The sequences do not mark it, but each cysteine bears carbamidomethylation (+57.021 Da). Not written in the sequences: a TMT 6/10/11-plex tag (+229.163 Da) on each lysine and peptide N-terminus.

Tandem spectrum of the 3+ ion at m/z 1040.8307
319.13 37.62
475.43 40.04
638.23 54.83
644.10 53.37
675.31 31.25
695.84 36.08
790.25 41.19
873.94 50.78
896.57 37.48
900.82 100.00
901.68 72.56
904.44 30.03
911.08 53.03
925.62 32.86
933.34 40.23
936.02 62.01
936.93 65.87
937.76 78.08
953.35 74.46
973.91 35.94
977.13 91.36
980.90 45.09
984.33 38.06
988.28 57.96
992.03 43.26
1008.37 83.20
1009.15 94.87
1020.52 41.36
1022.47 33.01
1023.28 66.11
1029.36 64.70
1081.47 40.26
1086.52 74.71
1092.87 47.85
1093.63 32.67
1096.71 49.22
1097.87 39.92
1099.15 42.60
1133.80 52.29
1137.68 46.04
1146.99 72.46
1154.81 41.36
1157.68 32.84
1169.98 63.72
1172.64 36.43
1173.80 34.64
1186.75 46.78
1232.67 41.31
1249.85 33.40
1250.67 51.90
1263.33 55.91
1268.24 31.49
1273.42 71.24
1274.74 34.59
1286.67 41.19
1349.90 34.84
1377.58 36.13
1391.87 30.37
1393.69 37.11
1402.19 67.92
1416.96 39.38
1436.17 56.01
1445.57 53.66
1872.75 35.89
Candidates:
#1 GFAYAEFATVEDAQAALQAM[Oxidation]N[Deamidated]GADISGR: probable, 90%
PTMs: oxidation on M20 and deamidation on N21 | Elemental formula: C132[13C]4H207N34[15N]O47S | Monoisotopic mass: 3119.4709 Da | Matched intensity: 18% | Organism: Paratrimastix pyriformis
Ion assignments: 319.13: y3, 675.31: y7, 790.25: y8, 900.82: b15++, 936.93: b16++, 1008.37: y10, 1086.52: b8, 1092.87: b19++, 1286.67: b10, 1445.57: b26++

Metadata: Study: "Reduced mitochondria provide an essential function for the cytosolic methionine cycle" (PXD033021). This sample is of Paratrimastix pyriformis origin. The study maps the subcellular proteome of the free-living anaerobic flagellate Paratrimastix pyriformis, which has reduced mitochondria, using LOPIT. Differential centrifugation fractions were TMT-labelled, pooled into one multiplex and split into high-pH reversed-phase fractions, to assign proteins to organelles including those of one-carbon folate metabolism. The sample: material: cells; tmt channels: differential centrifugation subcellular fractions (LOPIT). Digestion enzyme: trypsin. The mass spectrometer used was Orbitrap Fusion, with CID as the fragmentation method. Low-resolution MS/MS; allow 0.5 m/z on fragment masses.